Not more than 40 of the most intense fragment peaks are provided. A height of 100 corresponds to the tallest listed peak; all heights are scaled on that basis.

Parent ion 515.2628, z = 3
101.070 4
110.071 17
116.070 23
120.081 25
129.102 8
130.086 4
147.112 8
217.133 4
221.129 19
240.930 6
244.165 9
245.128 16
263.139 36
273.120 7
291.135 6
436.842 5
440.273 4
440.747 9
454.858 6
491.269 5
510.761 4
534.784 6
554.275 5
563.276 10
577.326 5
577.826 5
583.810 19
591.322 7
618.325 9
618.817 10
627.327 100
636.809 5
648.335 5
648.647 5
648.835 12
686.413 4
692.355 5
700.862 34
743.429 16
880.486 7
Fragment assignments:
147.11  y1 +K
440.27  y3 +HR
686.41  y5 +FV
743.43  y6 +G
880.49  y7 +H
440.75  y7(2+)
491.27  y8(2+) +T
583.81  y10(2+) +GQ
627.33  y11(2+) +S
700.86  y12(2+) +F
291.14  b2 +[Acetyl]-TF
129.10  y1-H2O
130.09  y1-NH3
618.33  y11-H2O(2+)
618.82  y11-NH3(2+)
692.36  y12-NH3(2+)
273.12  b2-H2O
116.07  a1
263.14  a2
101.07  immonium Q
110.07  immonium H
120.08  immonium F
Best match: [Acetyl]-TFSGQTHGFVHRK 99%
Mods: acetylation on the N-terminus; Chemical formula: C69H102N22O19; Error: -1.7 ppm; Order taken from the database: G4-Q5, F9-V10, H11-R12

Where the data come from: The sample analysed here came from Homo sapiens. Digestion protease: trypsin. For these spectra the fragmentation method was HCD.